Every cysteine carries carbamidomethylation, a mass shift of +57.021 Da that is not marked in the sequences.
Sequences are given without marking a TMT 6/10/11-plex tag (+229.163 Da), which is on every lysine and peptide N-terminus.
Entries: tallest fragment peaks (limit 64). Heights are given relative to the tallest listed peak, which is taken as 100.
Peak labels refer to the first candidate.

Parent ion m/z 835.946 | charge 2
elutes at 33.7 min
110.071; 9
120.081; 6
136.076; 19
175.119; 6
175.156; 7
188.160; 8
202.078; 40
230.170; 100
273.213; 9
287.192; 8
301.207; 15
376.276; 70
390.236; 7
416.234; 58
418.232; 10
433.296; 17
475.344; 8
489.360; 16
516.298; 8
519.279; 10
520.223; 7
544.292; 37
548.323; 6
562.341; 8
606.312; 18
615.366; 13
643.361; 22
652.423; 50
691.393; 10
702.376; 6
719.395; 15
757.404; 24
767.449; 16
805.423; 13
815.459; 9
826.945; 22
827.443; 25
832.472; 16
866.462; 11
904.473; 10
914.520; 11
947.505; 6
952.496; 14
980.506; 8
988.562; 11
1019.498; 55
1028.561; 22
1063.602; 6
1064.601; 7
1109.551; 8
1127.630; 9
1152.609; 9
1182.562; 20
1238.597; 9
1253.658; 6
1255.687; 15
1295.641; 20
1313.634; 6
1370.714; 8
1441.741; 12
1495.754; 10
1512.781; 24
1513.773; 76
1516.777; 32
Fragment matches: y1 +K (376.276), y2 +G (433.296), y3 +E (562.341), y5 +NE (805.423), y6 +F (952.496), y8 +SL (1152.609), y9 +T (1253.658), b1 +G (287.192), b2 +M (418.232), b3 +T (519.279), b4 +S (606.312), b5 +L (719.395), b6 +F (866.462), b7 +N (980.506), b8 +E (1109.551), b9 +E (1238.597), a2 (390.236), precursor-18^2 (826.945), imm F (120.081), cleaved tag (230.170), precursor-18^2 M+1 (827.443)
Peptide: GMTSLFNEEGK
Estimated confidence: 99%
Modifications: only the fixed ones; Chemical formula: C67[13C]8H121N15[15N]2O23S; Theoretical neutral mass: 1669.8751 Da; Bond coverage: 10 of 10; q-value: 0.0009

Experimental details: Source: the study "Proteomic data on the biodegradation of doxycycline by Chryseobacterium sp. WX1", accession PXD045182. The sample material stems from Chryseobacterium sp. P567. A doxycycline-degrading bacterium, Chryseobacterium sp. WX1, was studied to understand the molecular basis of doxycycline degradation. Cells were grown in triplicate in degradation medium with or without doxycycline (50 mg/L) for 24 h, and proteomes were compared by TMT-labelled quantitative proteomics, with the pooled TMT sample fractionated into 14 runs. Sample conditions: strain: WX1; material: cells; time: 24 h; medium: doxycycline degradation medium. Proteins were subjected to digestion with trypsin. Run on Orbitrap Exploris 480, fragmented with HCD.